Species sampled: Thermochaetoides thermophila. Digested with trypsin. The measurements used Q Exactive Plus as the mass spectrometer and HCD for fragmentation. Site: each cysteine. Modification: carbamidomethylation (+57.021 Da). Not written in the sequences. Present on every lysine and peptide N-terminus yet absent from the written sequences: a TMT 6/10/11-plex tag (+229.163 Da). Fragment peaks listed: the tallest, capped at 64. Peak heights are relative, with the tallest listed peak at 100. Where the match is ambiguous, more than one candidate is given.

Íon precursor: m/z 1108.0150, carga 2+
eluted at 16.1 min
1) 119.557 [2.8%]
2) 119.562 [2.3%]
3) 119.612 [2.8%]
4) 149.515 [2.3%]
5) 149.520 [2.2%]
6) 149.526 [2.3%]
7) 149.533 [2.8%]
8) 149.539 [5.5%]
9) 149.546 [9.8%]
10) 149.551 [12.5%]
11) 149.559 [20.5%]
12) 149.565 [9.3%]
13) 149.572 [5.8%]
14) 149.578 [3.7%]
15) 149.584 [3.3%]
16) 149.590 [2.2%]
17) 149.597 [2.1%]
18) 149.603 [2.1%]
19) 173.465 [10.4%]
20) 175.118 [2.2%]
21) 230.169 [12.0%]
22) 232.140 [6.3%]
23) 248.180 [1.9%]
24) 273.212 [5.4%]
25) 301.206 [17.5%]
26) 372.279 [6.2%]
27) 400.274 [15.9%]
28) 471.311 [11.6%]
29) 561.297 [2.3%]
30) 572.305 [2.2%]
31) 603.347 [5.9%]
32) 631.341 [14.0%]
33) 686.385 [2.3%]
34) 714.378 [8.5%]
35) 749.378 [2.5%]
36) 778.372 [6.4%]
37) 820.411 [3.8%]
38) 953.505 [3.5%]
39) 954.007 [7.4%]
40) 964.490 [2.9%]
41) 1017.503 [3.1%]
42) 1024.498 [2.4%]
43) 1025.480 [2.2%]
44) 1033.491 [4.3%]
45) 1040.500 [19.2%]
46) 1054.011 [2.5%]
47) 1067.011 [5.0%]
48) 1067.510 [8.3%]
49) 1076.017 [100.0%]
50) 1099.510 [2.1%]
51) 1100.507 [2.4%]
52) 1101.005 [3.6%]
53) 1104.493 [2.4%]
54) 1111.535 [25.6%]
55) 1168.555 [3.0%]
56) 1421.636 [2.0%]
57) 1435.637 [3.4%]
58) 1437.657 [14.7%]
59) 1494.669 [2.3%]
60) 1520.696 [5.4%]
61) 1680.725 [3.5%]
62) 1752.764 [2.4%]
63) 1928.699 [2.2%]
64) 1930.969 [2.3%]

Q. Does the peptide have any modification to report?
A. Yes, the peptide is modified: oxidation on M5.

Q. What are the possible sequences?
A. AVACM[Oxidation]PNDAGYATSSIEGR
Est. probability: 0.99
Other possibilities: none found

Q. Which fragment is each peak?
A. 175.12 -> y1, 232.14 -> y2, 561.30 -> y5, 749.38 -> y7, 820.41 -> y8, 1040.50 -> y10, 1111.54 -> y11, 1437.66 -> y14, 301.21 -> b1, 400.27 -> b2, 471.31 -> b3, 631.34 -> b4, 778.37 -> b5, 1104.49 -> b8, 1520.70 -> y15-CH4SO, 1680.73 -> y16-CH4SO, 714.38 -> b5-CH4SO, 1168.56 -> b10-CH4SO, 273.21 -> a1, 372.28 -> a2, 603.35 -> a4, 1076.02 -> prec-CH4SO^2, 1099.51 -> prec-NH3^2, 230.17 -> whole tag

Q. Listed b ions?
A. b1, b2, b3, b4, b5 and b8.

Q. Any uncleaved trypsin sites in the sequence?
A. No missed sites.

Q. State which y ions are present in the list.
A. y1, y2, y5, y7, y8, y10, y11 and y14.

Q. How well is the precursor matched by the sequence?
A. theoretical_mz=1108.0197; error=-4.2 ppm.